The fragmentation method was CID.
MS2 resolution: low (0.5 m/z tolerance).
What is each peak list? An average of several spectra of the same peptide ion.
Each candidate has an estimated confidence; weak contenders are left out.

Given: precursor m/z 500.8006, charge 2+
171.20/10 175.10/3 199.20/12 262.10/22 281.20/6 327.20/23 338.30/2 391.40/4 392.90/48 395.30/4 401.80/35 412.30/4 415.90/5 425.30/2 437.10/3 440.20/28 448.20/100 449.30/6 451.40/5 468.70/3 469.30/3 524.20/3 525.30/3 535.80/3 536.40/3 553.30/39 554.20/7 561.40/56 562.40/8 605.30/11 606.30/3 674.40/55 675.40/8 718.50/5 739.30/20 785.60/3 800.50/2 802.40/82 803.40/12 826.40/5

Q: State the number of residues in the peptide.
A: The peptide has 8 residues.

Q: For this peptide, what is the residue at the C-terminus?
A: Arginine (R).

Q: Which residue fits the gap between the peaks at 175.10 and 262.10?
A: Between the peaks lies a gap of 87.00, matching serine (S), for which the residue mass is 87.03.

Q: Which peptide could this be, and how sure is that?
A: VVQLIWSR
Conf.: 99%
Alternatives: none found

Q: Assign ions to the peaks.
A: {"a2": 171.20, "y1": 175.10, "b2": 199.20, "y2": 262.10, "y4^2": 281.20, "b3": 327.20, "y6^2": 401.80, "a4": 412.30, "b4": 440.20, "y3": 448.20, "y3 iso1": 449.30, "y7^2": 451.40, "a5": 525.30, "b5-NH3": 536.40, "b5": 553.30, "b5 iso1": 554.20, "y4": 561.40, "y4 iso1": 562.40, "y5": 674.40, "y5 iso1": 675.40, "b6": 739.30, "y6": 802.40, "y6 iso1": 803.40, "b7": 826.40}

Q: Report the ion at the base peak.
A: m/z 448.20: y3, the last 3 residues (WSR), charge 1+.

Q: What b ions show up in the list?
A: b2, b3, b4, b5, b6 and b7.

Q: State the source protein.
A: Ubiquinone biosynthesis protein coq9, mitochondrial (coq9, O13850), residues 122 to 129.

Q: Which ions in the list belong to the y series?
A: y1, y2, y3, y4, y5, y6 and y7.